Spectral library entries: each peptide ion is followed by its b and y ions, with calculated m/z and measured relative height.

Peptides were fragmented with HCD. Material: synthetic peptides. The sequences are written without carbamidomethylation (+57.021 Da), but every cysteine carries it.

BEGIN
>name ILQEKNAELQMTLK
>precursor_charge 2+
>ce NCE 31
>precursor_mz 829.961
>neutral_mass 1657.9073
147.113 / 42 y1; 227.175 / 42 b2; 260.197 / 42 y2; 355.234 / 58 b3; 361.245 / 42 y3;
484.277 / 33 b4; 492.285 / 33 y4; 584.322 / 17 b10^2+; 588.326 / 17 y10^2+; 620.344 / 25 y5;
700.366 / 17 b12^2+; 716.877 / 50 y12^2+; 726.414 / 17 b6; 733.428 / 33 y6; 773.419 / 58 y13^2+;
797.452 / 8 b7; 862.470 / 25 y7; 926.494 / 25 b8; 933.507 / 50 y8; 1039.578 / 17 b9;
1047.550 / 100 y9; 1167.637 / 17 b10; 1175.645 / 50 y10; 1304.688 / 42 y11; 1432.746 / 17 y12
END

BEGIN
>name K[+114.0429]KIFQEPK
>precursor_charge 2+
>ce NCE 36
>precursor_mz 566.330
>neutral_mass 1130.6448
147.113 / 17 y1; 244.166 / 100 y2; 371.240 / 21 b2; 373.208 / 5 y3; 445.261 / 3 y7^2+;
484.324 / 13 b3; 501.267 / 6 y4; 631.393 / 5 b4; 648.335 / 22 y5; 759.451 / 7 b5;
761.419 / 37 y6; 888.494 / 18 b6; 889.514 / 18 y7
END

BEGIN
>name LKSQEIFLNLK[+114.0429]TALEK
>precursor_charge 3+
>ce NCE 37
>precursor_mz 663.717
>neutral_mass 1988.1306
147.113 / 83 y1; 242.186 / 36 b2; 276.155 / 37 y2; 389.239 / 45 y3; 460.277 / 37 y4;
561.324 / 100 y5; 586.320 / 38 b5; 699.404 / 33 b6; 803.462 / 74 y6; 846.472 / 55 b7;
916.546 / 35 y7; 959.556 / 15 b8; 1030.589 / 52 y8; 1073.599 / 24 b9; 1143.673 / 16 y9;
1186.683 / 15 b10; 1290.742 / 16 y10
END

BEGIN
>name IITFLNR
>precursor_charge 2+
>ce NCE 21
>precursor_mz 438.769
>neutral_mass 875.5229
227.175 / 27 b2; 289.162 / 2 y2; 325.685 / 3 y5^2+; 328.223 / 3 b3; 382.227 / 1 y6^2+;
402.246 / 6 y3; 549.314 / 10 y4; 650.362 / 100 y5; 763.446 / 7 y6
END

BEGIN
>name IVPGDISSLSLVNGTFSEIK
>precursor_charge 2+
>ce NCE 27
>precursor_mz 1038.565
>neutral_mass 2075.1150
147.113 / 1 y1; 213.160 / 3 b2; 260.197 / 2 y2; 476.271 / 2 y4; 623.340 / 2 y5;
781.409 / 4 y7; 882.493 / 2 b9; 895.452 / 8 y8; 932.489 / 100 y18^2+; 969.525 / 2 b10;
982.023 / 3 y19^2+; 994.520 / 8 y9; 1107.604 / 5 y10; 1181.678 / 1 b12; 1194.636 / 12 y11;
1307.721 / 3 y12; 1394.753 / 5 y13; 1481.785 / 10 y14; 1594.869 / 2 y15; 1863.970 / 5 y18
END

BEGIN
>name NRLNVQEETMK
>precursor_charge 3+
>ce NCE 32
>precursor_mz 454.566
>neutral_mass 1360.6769
147.113 / 20 y1; 249.643 / 6 b4^2+; 271.151 / 15 b2; 278.153 / 12 y2; 299.177 / 4 b5^2+;
379.201 / 15 y3; 384.235 / 14 b3; 427.728 / 1 b7^2+; 498.278 / 100 b4; 508.244 / 11 y4;
597.347 / 23 b5; 637.286 / 31 y5; 725.405 / 4 b6; 765.345 / 14 y6; 854.448 / 2 b7;
864.413 / 2 y7
END

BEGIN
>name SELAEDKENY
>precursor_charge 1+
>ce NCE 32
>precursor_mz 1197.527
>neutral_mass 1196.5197
182.081 / 4 y1; 217.082 / 84 b2; 296.124 / 6 y2; 330.166 / 100 b3; 401.203 / 49 b4;
530.246 / 24 b5; 553.262 / 50 y4; 645.273 / 21 b6; 668.289 / 42 y5; 773.368 / 11 b7;
797.331 / 17 y6; 868.368 / 15 y7; 902.410 / 83 b8; 981.452 / 6 y8; 1016.453 / 32 b9
END

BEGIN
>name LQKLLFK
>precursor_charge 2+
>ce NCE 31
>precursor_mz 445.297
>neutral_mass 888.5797
147.113 / 44 y1; 242.150 / 42 b2; 294.181 / 52 y2; 324.726 / 2 y5^2+; 370.245 / 10 b3;
388.755 / 9 y6^2+; 407.265 / 36 y3; 483.329 / 19 b4; 520.349 / 39 y4; 596.413 / 10 b5;
648.444 / 100 y5; 743.481 / 5 b6; 776.503 / 34 y6
END

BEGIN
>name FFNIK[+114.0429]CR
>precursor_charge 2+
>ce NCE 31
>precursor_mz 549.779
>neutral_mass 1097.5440
175.119 / 29 y1; 295.144 / 18 b2; 335.150 / 12 y2; 402.711 / 7 y5^2+; 409.187 / 13 b3;
476.245 / 9 y6^2+; 577.287 / 51 y3; 690.372 / 33 y4; 804.414 / 100 y5; 951.483 / 17 y6
END

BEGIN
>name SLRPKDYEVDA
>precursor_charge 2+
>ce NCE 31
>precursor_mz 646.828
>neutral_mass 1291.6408
201.123 / 17 b2; 205.082 / 32 y2; 304.150 / 13 y3; 349.203 / 3 b6^2+; 357.224 / 49 b3;
430.735 / 8 b7^2+; 495.256 / 52 b8^2+; 544.790 / 71 b9^2+; 582.372 / 14 b5; 602.304 / 100 b10^2+;
697.399 / 33 b6; 860.462 / 14 b7; 936.431 / 6 y8; 989.505 / 51 b8; 1088.573 / 15 b9
END

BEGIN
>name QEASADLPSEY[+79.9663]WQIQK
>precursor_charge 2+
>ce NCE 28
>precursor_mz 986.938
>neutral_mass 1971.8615
258.108 / 8 b2; 275.171 / 4 y2; 329.146 / 8 b3; 516.314 / 3 y4; 602.242 / 7 b6;
629.779 / 17 y9^2+; 702.393 / 5 y5; 715.326 / 8 b7; 945.423 / 4 y6; 1161.498 / 9 y8;
1258.550 / 100 y9; 1371.634 / 14 y10; 1486.661 / 11 y11; 1557.698 / 8 y12; 1644.731 / 3 y13;
1715.768 / 3 y14
END

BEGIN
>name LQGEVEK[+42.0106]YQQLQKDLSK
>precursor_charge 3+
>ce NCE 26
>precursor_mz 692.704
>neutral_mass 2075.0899
147.113 / 3 y1; 234.145 / 2 y2; 242.150 / 15 b2; 299.171 / 2 b3; 347.229 / 2 y3;
428.214 / 2 b4; 625.841 / 1 y10^2+; 710.893 / 5 y11^2+; 718.409 / 1 y6; 775.415 / 10 y12^2+;
824.949 / 11 y13^2+; 889.470 / 5 y14^2+; 917.981 / 100 y15^2+; 982.010 / 7 y16^2+
END